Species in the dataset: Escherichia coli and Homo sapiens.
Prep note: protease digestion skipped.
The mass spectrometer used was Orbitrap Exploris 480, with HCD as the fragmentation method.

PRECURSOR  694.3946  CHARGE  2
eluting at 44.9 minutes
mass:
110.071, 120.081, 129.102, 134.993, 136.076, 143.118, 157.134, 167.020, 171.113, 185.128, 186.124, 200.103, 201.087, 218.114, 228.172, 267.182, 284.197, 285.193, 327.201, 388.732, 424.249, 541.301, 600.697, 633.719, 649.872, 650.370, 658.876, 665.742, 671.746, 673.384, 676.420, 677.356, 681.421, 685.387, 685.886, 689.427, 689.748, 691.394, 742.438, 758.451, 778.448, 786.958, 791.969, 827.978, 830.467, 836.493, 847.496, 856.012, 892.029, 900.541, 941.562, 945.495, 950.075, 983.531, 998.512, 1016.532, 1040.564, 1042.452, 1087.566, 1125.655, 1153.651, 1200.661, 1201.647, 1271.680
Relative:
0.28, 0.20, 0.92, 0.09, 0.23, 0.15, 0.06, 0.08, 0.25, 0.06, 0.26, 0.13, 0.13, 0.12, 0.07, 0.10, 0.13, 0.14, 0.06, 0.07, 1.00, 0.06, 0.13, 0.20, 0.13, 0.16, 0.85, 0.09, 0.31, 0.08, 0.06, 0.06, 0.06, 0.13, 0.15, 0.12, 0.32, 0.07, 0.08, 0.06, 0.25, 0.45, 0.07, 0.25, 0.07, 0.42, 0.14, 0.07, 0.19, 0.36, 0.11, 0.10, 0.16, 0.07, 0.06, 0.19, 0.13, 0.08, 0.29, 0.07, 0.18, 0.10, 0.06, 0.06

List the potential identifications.
VAIAADRRFGIQA
Probability: 99%

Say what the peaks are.
120.08,imm F
143.12,a2
171.11,b2
200.10,y2-18
201.09,y2-17
218.11,y2
284.20,b3
424.25,y7^2
541.30,b6
649.87,b12^2
650.37,b12^2 iso1
685.39,p-18^2
685.89,p-17^2
691.39,y6
830.47,y7-17
847.50,y7
945.50,y8-17
983.53,b9-17
1016.53,y9-17
1040.56,b10-17
1087.57,y10-17
1153.65,b11-17
1200.66,y11-17
1271.68,y12-17

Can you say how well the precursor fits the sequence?
Using the theoretical m/z of 694.3939, one obtains an error of +1.1 ppm.

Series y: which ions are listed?
y2, y6 and y7.

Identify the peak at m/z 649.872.
You are looking at b12^2 at m/z 649.872, which corresponds to the first 12 residues (VAIAADRRFGIQ), charge 2+.